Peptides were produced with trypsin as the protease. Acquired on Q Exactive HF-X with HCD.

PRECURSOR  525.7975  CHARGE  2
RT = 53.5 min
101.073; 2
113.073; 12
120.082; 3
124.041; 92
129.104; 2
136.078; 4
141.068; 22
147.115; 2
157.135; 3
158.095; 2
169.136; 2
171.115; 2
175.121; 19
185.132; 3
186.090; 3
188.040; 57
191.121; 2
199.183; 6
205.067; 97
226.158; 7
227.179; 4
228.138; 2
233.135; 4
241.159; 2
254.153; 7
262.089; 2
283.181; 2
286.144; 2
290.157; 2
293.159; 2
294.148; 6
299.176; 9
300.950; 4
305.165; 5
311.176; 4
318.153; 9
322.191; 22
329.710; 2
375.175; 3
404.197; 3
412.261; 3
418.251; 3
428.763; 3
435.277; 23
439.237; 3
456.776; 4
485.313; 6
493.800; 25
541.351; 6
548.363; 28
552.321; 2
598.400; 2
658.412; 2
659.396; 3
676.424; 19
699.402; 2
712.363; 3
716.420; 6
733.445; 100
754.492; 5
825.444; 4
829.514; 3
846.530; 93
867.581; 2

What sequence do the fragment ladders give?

The uncharged mass of the precursor at m/z 525.7975 (2+) is 1049.580 Da.

y fragments, read from the C-terminus, starting with one water and one proton (19.018):
y1 175.121: +156.103 = R
y2 322.191: +147.070 = F
y3 435.277: +113.086 = L/I
y4 548.363: +113.086 = L/I
y5 676.424: +128.061 = Q
y6 733.445: +57.021 = G
y7 846.530: +113.085 = L/I
End of the y ladder to MH+: 204.06 = maybe C + T, or G + M(+15.99); order not shown

The b ladder begins at 1.007 (a proton) and is read from the N-terminus:
b2 205.067: +204.060 = maybe C + T, or G + M(+15.99); order not shown
b3 318.153: +113.086 = L/I
b4 375.175: +57.022 = G

The steps fix [204.060 Da]LGQLLFR, where a mass stands for residues that they leave open. Each L may be isoleucine.

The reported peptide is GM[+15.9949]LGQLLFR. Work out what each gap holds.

The gap of 204.060 is GM[+15.9949], calculated 204.057.
Whole peptide: calculated 1049.569 Da, measured 1049.580.

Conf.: 0.99
Ions assigned:
Imm-Q	101.073
Imm-F	120.082
b2-CH4SO	141.068
y1-NH3	158.095
internal LG	171.115
y1	175.121
internal GQ	186.090
internal LL-CO	199.183
b2	205.067
internal LL	227.179
b3-CH4SO	254.153
a3	290.157
internal LGQ	299.176
y2-NH3	305.165
b4-CH4SO	311.176
b3	318.153
y2	322.191
b4	375.175
internal LGQL	412.261
y3-NH3	418.251
y3	435.277
b5-CH4SO	439.237
precursor-CH4SO²⁺	493.800
y4	548.363
b6-CH4SO	552.321
y5-NH3	659.396
y5	676.424
y6-NH3	716.420
y6	733.445
y7	846.530